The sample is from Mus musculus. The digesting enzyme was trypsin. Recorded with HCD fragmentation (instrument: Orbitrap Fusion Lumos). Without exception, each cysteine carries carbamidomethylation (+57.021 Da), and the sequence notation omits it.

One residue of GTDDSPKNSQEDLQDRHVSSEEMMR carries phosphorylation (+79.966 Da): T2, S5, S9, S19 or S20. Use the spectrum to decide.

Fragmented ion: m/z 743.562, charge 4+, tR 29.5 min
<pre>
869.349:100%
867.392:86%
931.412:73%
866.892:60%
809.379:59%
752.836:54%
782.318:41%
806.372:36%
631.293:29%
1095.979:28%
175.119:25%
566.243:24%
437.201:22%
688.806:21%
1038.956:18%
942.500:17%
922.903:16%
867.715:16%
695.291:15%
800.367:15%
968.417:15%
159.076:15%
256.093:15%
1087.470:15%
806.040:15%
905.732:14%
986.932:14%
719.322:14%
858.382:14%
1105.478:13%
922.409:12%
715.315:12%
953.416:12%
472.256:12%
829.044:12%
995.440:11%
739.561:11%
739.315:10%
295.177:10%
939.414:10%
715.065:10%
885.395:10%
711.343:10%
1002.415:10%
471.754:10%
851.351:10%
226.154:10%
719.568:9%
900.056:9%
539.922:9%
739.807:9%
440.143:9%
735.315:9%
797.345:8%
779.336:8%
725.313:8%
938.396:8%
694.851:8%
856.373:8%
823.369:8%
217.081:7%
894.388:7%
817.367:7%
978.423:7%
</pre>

The modified residue is S5: GTDDS(+79.97)PKNSQEDLQDRHVSSEEMMR. When tested against b2 at 159.076, y22(3+) at 900.056 and y23(3+) at 938.396, the placement at S5 holds and the placement at T2 does not. For y20(3+) at 806.040, y17(2+) at 1038.956 and y18(2+) at 1095.979, S5 gives a match and placement on S9 gives none. There is a fit between y14(2+) at 866.892, y7 at 869.349 and y15(2+) at 931.412 and S5, and none between y14(2+) at 866.892, y7 at 869.349 and y15(2+) at 931.412 and S19.

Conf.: good
Interpreted peaks:
m/z 159.076: b2
m/z 175.119: y1
m/z 217.081: internal TD
m/z 226.154: internal PK
m/z 256.093: b3-H2O
m/z 437.201: y3
m/z 539.922: y13(3+)
m/z 566.243: y4
m/z 631.293: y10(2+)
m/z 688.806: y11(2+)
m/z 695.291: y5
m/z 752.836: y12(2+)
m/z 782.318: y6
m/z 797.345: b8-H3PO4
m/z 800.367: y13-H2O(2+)
m/z 806.040: y20(3+)
m/z 806.372: y20(3+)+i
m/z 809.379: y13(2+)
m/z 858.382: y14-NH3(2+)
m/z 866.892: y14(2+)
m/z 867.392: y14(2+)+i
m/z 869.349: y7
m/z 900.056: y22(3+)
m/z 922.409: y15-H2O(2+)
m/z 922.903: y15-NH3(2+)
m/z 931.412: y15(2+)
m/z 938.396: y23(3+)
m/z 953.416: b17-H3PO4(2+)
m/z 968.417: y8
m/z 986.932: y16-NH3(2+)
m/z 995.440: y16(2+)
m/z 1002.415: b17(2+)
m/z 1038.956: y17(2+)
m/z 1087.470: y9-H2O
m/z 1095.979: y18(2+)
m/z 1105.478: y9